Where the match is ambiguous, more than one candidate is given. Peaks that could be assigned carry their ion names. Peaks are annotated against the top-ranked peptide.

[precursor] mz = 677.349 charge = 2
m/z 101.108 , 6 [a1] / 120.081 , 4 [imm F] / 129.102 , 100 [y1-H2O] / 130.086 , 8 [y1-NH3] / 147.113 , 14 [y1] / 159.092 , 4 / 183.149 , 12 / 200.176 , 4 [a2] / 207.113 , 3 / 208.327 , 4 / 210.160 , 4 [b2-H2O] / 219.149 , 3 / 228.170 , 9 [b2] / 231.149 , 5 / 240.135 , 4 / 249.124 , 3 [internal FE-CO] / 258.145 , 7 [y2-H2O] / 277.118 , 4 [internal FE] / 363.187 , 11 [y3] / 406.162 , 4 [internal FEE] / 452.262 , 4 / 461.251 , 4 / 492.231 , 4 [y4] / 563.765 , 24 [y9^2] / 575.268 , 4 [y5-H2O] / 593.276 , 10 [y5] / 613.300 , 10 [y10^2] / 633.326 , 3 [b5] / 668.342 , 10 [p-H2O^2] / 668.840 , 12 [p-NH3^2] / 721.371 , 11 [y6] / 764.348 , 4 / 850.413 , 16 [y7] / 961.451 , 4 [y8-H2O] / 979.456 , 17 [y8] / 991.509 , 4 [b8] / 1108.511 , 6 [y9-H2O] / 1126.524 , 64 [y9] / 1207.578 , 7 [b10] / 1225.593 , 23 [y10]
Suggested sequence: KVFEEKTESEK, 0.99
PTMs: none; Chemical formula: C59H96N14O22; Explained intensity: 90%; Backbone bonds with an ion: 9 of 10; Precursor neutral mass: 1352.683 Da; Residues the ladder does not order: S9-E10

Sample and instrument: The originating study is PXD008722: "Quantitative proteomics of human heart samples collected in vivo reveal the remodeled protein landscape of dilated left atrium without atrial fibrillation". Organism: Homo sapiens. The sample: material: right atrium biopsy; clinical group: mitral valve regurgitation; fraction: 7. Digested with trypsin. Acquisition details: instrument Q Exactive, fragmentation HCD.